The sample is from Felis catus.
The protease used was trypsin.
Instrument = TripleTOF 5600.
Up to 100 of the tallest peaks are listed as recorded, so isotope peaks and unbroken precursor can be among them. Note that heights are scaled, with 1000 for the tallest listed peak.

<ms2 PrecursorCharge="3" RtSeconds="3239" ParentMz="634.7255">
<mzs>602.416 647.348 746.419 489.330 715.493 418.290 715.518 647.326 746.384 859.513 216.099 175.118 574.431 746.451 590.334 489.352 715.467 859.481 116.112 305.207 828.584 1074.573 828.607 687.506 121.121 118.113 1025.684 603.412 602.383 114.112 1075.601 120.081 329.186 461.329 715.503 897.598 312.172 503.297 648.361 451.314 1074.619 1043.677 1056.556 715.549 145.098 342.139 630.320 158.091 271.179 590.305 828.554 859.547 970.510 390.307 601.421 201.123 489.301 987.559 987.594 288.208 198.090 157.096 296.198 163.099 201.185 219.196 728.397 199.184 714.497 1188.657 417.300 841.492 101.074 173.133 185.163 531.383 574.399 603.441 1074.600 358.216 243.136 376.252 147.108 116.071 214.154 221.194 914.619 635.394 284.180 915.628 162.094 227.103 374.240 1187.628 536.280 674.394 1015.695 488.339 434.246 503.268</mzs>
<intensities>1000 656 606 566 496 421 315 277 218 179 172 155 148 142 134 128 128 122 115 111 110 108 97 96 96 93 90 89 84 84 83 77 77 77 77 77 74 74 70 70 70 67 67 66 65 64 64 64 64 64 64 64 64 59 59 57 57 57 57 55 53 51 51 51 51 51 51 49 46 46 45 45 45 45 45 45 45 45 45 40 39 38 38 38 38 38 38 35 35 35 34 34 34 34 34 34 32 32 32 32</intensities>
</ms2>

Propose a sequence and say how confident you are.
- [iTRAQ8plex]-LALLLSQLVGSQSIR | 99%

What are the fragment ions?
114.11  reporter ion
116.11  reporter ion
118.11  reporter ion
121.12  reporter ion
157.10  internal VG
158.09  y(1)-NH3
175.12  y(1)
201.12  internal LS
216.10  internal SQ
271.18  y(2)-NH3
288.21  y(2)
390.31  a(1)
418.29  b(1)
489.33  b(2)
503.30  y(4)
574.43  a(3)
590.33  y(5)
602.42  b(3)
630.32  y(6)-NH3
647.35  y(6)
687.51  a(4)
715.50  b(4)
728.40  y(7)-H2O
746.42  y(7)
828.58  b(5)
841.49  y(8)-H2O
859.51  y(8)
897.60  b(6)-H2O
987.56  y(9)
1025.68  b(7)-H2O
1043.68  b(7)
1074.60  y(10)

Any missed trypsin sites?
It has none.

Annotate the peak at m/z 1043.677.
At m/z 1043.677 the ion is b(7), which denotes the first 7 residues (LALLLSQ), charge 1+.

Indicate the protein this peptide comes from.
Nuclear pore complex protein Nup98-Nup96 (NUP98, A0ABI7ZT85), residues 1357 to 1371.